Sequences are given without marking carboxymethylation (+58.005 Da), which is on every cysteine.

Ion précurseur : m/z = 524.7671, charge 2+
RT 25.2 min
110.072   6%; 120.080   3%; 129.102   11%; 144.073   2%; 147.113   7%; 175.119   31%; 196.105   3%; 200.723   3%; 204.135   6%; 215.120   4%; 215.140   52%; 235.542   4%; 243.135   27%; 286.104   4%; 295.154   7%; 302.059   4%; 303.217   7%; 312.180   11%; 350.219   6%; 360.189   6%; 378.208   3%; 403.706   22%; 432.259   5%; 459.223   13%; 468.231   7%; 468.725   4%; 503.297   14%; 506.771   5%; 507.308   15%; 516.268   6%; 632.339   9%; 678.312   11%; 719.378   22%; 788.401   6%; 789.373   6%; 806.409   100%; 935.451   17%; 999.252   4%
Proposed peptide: LESSEAERK
Estimated probability: 0.99
Molecular formula: C42H73N13O18; Monoisotopic mass: 1047.5197 Da; Precursor mass error: -0.0 ppm; Bonds covered: 8 of 8; Protein match: Ankycorbin (RAI14, Q9P0K7); Measured neutral mass: 1047.520 Da; Residues whose order the peaks leave open: none
Peak labels: 129.102 y1-H2O | 147.113 y1 | 215.140 a2 | 243.135 b2 | 303.217 y2 | 360.189 y6++ | 403.706 y7++ | 432.259 y3 | 459.223 y8-H2O++ | 468.231 y8++ | 503.297 y4 | 632.339 y5 | 719.378 y6 | 788.401 y7-H2O | 789.373 y7-NH3 | 806.409 y7 | 935.451 y8

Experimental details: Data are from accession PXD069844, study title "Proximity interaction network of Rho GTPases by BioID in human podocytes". The analysed material came from Homo sapiens. Sample conditions: material: immortalized podocytes, streptavidin pulldown; treatment: BioID bait Rac1; genotype: wild type. The protein sample was treated with trypsin for digestion. What were the spectra measured on? Orbitrap Fusion.